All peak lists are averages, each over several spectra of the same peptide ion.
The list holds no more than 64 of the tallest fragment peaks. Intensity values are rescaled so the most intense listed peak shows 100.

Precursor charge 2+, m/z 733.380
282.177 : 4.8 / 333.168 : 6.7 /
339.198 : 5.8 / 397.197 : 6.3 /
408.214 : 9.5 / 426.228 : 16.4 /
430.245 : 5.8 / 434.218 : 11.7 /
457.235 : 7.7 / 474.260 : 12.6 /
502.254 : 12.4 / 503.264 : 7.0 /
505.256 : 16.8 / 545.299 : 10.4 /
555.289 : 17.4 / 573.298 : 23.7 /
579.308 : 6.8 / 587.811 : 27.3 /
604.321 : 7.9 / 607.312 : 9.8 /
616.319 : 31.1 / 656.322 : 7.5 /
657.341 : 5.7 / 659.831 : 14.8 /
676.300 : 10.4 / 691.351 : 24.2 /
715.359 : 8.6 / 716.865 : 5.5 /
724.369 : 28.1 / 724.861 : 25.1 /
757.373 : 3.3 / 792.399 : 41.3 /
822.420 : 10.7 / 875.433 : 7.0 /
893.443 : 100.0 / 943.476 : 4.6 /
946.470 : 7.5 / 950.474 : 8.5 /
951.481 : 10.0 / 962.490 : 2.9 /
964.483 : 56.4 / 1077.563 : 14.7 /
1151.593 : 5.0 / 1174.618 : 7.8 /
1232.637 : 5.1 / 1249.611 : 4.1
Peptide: FSGPLATTSVATN(deam)AK
Confidence in the match: 99%
Mods: deamidation on N13
Chemical formula: C64H104N16O23
Calculated monoisotopic mass: 1464.7460 Da
Cleavages seen: 12 of 14
Assigned peaks:
333.168 y_3
434.218 y_4
505.256 y_5
604.321 y_6
691.351 y_7
792.399 y_8
893.443 y_9
964.483 y_10
1077.563 y_11
1174.618 y_12
587.811 y_12^2
616.319 y_13^2
659.831 y_14^2
502.254 b_5
573.298 b_6
875.433 y_9-H2O
946.470 y_10-H2O
579.308 y_12-NH3^2
607.312 y_13-H2O^2
555.289 b_6-H2O
656.322 b_7-H2O
757.373 b_8-H2O
943.476 b_10-H2O
474.260 a_5
545.299 a_6
724.369 precursor-H2O^2
724.861 precursor-NH3^2
282.177 int PLA
339.198 int GPLA
503.264 b_5+i

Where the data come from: Sample origin: Zea mays. Precursor fragmentation: CID.